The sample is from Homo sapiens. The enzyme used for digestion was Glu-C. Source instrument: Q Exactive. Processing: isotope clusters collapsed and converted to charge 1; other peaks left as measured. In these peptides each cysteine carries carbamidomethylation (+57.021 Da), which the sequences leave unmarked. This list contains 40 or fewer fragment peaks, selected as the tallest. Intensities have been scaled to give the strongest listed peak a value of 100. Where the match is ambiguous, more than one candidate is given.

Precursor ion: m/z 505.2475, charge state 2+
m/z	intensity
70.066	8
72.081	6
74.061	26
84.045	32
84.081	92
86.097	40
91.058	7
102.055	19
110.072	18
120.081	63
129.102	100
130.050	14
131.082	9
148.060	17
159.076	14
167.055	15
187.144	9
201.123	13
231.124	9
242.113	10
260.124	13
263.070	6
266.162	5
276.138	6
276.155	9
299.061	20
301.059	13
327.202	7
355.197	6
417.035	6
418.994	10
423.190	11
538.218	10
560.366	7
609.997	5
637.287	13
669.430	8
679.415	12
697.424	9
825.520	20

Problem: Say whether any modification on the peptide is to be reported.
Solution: Yes. On the peptide: oxidation on M7.

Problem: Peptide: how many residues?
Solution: Number of residues: 9.

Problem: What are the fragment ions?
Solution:
y1 +E: 148.06
y2 +K: 276.16
y3 +M[Oxidation]: 423.19
y4 +D: 538.22
y5 +V: 637.29
b2 +TG: 159.08
b3 +T: 260.12
y1-H2O: 130.05
b3-H2O: 242.11
b4-H2O: 355.20
a1: 74.06
a2: 131.08
imm. V: 72.08
imm. E-H2O: 84.05
imm. K-NH3: 84.08
imm. L/I: 86.10
imm. E: 102.06

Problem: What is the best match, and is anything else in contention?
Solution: TGTLVDM[Oxidation]KE [very high]

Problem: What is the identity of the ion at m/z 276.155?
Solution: m/z 276.155 = y2; the last 2 residues (KE), charge 1+.

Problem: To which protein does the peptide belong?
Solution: T-complex protein 1 subunit gamma (CCT3, P49368), residues 484 to 492.

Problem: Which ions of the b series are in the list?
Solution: b2 and b3.

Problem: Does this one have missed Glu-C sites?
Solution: It has none.